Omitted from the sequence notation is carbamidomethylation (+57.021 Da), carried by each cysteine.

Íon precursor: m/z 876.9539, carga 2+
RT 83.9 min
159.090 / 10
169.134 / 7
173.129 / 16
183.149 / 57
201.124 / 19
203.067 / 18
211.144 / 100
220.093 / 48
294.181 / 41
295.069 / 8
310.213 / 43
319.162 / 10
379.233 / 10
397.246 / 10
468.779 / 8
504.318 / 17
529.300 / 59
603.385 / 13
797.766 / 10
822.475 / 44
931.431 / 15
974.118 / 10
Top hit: SLLSSAENEPPVPLVSN, 90%
Mods: none; Mass error: -0.5 ppm; Share of listed intensity explained: 61%; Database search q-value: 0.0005; Protein: Carbonic anhydrase 3 (CA3, P07451); Precursor neutral mass: 1751.893 Da; Order taken from the database: S1-L2, L3-E9, P10-V12, P13-L14, S16-N17
Assigned peaks: 173.129 [a2+], 201.124 [b2+], 203.067 [y2-NH3+], 220.093 [y2+], 294.181 [internal PPV], 310.213 [internal VPL], 319.162 [y3+], 397.246 [internal PLVS], 504.318 [internal PPVPL], 529.300 [y5+], 603.385 [internal PPVPLV], 822.475 [y8+], 931.431 [b9+]

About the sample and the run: Source organism: Homo sapiens. Enzyme used for proteolysis: trypsin. The peptide ions were fragmented by HCD; the mass spectrometer was Q Exactive.